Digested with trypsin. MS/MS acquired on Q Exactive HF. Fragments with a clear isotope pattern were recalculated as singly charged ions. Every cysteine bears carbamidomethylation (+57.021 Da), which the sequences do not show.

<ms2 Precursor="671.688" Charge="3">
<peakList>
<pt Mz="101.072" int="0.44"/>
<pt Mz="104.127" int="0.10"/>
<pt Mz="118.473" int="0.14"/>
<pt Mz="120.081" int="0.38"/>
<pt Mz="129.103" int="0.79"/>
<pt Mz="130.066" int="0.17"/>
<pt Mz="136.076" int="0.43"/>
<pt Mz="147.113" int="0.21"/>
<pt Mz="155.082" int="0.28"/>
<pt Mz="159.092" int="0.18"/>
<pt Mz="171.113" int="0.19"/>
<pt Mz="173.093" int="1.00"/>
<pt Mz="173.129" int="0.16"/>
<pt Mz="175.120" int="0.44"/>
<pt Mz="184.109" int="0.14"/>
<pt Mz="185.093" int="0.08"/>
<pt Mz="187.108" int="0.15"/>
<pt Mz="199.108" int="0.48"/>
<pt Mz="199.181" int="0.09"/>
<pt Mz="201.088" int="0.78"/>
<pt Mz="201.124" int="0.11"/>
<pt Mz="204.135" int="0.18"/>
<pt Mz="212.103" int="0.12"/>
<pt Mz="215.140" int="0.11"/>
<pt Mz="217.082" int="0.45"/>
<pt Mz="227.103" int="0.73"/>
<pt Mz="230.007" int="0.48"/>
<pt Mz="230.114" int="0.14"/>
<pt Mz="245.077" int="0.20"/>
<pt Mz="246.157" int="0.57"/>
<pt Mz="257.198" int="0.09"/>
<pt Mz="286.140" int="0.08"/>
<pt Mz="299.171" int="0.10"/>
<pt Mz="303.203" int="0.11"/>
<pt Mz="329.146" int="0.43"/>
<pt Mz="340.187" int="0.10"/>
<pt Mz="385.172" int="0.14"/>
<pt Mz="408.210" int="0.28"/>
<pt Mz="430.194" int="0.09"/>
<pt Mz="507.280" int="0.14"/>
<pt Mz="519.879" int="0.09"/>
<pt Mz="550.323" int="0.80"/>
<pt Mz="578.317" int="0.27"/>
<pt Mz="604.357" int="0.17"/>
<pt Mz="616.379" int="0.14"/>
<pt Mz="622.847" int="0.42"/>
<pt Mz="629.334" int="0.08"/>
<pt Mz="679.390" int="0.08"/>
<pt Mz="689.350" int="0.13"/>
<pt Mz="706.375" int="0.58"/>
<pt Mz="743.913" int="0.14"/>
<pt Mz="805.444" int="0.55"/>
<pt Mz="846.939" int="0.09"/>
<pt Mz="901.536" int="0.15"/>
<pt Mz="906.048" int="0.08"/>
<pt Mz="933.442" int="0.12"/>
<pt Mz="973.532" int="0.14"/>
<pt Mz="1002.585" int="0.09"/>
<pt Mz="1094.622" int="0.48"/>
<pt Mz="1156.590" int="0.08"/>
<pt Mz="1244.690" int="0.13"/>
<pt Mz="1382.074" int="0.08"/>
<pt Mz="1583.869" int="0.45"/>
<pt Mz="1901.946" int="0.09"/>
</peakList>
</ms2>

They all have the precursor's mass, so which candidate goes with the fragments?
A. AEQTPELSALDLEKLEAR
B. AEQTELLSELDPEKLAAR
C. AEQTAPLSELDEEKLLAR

Select A (AEQTPELSALDLEKLEAR). Compare the matched b and y ions: 12 for A, 6 for B and 7 for C.

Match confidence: 99%
Fragment ions:
immonium Q: 101.072
a2: 173.093
y1: 175.120
b2: 201.088
y2: 246.157
b3: 329.146
internal-PEL: 340.187
b4: 430.194
y5: 616.379
y11²⁺: 622.847
y12²⁺: 679.390
y13²⁺: 743.913
y8: 973.532
y11: 1244.690
y14: 1583.869